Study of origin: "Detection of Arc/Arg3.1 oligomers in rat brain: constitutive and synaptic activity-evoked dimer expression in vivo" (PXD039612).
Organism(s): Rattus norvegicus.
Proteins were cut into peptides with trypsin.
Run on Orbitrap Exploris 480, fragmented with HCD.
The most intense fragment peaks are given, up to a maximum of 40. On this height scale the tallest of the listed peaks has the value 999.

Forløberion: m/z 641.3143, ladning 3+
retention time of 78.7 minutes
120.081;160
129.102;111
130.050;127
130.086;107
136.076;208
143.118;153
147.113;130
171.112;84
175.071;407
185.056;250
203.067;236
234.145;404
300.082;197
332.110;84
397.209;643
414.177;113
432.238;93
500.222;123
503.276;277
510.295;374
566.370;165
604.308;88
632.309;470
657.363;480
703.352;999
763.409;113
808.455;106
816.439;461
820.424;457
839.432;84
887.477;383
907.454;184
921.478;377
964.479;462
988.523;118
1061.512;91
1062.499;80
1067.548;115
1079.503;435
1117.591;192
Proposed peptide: AVC[+57.0215]M[+57.0215]LSNTTAIAEAWAR
Certainty: low
Runners-up: [+57.0215]-AVC[+57.0215]MLSNTTAIAEAWAR (very low)
Observed mass: 1920.921 Da
Peak assignments, taking the likeliest candidate: {"a2": 143.118, "b2": 171.112, "y3": 432.238, "y4": 503.276, "y5": 632.309, "y6": 703.352, "y7": 816.439, "y8": 887.477, "y9": 988.523}